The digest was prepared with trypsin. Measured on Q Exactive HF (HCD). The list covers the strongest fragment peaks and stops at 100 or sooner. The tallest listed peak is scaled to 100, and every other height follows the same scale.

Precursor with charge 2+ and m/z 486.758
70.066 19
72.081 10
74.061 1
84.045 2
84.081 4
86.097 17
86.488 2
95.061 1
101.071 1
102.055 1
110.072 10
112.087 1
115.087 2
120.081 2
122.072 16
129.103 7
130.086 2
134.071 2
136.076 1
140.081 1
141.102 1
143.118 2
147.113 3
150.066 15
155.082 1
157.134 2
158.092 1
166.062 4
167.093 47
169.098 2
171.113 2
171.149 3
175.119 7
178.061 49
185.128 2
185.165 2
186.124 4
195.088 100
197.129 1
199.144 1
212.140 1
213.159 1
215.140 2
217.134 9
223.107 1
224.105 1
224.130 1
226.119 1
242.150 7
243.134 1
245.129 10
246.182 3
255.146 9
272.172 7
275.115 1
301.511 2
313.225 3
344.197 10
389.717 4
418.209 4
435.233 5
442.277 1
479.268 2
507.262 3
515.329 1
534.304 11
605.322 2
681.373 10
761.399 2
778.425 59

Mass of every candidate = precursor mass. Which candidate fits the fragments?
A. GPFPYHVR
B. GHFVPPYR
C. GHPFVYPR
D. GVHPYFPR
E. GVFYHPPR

Answer C: GHPFVYPR. Ion types: b and y; matched: 2 for A, 5 for B, 8 for C, 2 for D and 2 for E.

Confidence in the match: 0.99
Matched peaks: 70.066 -> imm P; 72.081 -> imm V; 110.072 -> imm H; 112.087 -> imm R-NH3; 120.081 -> imm F; 136.076 -> imm Y; 158.092 -> y1-NH3; 167.093 -> a2; 175.119 -> y1; 195.088 -> b2; 217.134 -> int. PF-CO; 245.129 -> int. PF; 255.146 -> y2-NH3; 272.172 -> y2; 344.197 -> int. PFV; 389.717 -> y6(2+); 418.209 -> y3-NH3; 435.233 -> y3; 507.262 -> int. PFVY; 534.304 -> y4; 681.373 -> y5; 761.399 -> y6-NH3; 778.425 -> y6